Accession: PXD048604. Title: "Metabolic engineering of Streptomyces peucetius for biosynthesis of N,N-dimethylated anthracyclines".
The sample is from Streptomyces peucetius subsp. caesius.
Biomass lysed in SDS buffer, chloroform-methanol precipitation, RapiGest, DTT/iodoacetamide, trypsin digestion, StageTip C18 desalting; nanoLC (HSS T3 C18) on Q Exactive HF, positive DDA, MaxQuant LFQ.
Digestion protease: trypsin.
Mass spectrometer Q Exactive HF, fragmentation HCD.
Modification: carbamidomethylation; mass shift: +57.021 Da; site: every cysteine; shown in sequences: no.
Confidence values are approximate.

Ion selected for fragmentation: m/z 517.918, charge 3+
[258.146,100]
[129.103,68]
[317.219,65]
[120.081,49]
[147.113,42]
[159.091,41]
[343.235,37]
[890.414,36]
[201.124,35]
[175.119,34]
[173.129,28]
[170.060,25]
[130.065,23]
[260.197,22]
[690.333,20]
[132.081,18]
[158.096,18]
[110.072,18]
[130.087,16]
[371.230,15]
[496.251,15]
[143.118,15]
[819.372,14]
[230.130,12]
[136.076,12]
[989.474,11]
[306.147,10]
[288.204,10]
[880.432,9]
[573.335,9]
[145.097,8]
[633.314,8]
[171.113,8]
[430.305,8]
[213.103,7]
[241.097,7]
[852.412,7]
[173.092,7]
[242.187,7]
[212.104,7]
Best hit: WATGFVAEGHTGYR
Estimated probability: 0.99
Calculated mass: 1550.7266 Da
Intensity explained: 31%
Bonds covered: 7 of 13
Fragment annotation: 175.119 [y1]; 496.251 [y4]; 633.314 [y5]; 690.333 [y6]; 819.372 [y7]; 890.414 [y8]; 989.474 [y9]; 230.130 [a2]; 306.147 [internal-TGF]; 110.072 [imm H]; 120.081 [imm F]; 136.076 [imm Y]; 159.091 [imm W]